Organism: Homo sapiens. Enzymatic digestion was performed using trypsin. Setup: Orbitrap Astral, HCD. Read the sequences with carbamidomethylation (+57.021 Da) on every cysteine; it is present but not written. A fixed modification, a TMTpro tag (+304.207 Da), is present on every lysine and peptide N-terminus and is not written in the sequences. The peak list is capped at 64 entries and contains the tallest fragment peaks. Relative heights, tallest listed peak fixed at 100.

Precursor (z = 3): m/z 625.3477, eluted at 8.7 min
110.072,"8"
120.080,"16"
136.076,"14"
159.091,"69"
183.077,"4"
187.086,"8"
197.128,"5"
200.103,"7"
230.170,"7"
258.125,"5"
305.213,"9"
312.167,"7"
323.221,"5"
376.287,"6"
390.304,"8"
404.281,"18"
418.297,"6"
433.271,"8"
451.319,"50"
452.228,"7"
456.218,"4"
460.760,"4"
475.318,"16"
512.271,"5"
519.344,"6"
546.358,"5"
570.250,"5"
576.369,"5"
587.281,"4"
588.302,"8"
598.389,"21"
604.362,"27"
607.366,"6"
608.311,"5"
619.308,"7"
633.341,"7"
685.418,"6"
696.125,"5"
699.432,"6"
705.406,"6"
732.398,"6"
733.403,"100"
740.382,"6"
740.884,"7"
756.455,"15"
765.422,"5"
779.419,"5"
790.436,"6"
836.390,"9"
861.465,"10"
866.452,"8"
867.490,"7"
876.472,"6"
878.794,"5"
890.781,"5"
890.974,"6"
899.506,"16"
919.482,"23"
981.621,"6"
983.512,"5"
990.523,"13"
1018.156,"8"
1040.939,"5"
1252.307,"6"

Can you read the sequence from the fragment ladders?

The 3+ precursor at m/z 625.3477 corresponds to a neutral mass of 1873.021 Da.

Stepping through the y ions from the C-terminus, beginning from water plus a proton (19.018):
y1 451.319: +432.301 = K(+304.21)
y2 598.389: +147.070 = F
y3 699.432: +101.043 = T
y4 756.455: +57.023 = G
From the last y ion to the whole peptide (MH+): 1117.57 = an unread stretch

The b-ion series, read from the N-terminus, with a start of 1.007 (one proton):
b1 404.281: +403.274 = V with the terminal +304.21
b2 475.318: +71.037 = A
b3 604.362: +129.044 = E
b4 733.403: +129.041 = E
b5 919.482: +186.079 = W
b6 990.523: +71.041 = A

Between the cleavages of b 990.523 and y 756.455, by the precursor mass: 128.06 = Q

The assignment is VAEEWAQGTFK, and calculation gives its mass as 1873.023 Da.

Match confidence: 99%
Peak identities: 120.080 -> imm F | 159.091 -> imm W | 200.103 -> int AQ | 258.125 -> int WA | 305.213 -> intact tag | 376.287 -> a1 | 404.281 -> b1 | 451.319 -> y1 | 475.318 -> b2 | 576.369 -> a3 | 598.389 -> y2 | 604.362 -> b3 | 699.432 -> y3 | 705.406 -> a4 | 733.403 -> b4 | 756.455 -> y4 | 867.490 -> y5-NH3 | 919.482 -> b5 | 990.523 -> b6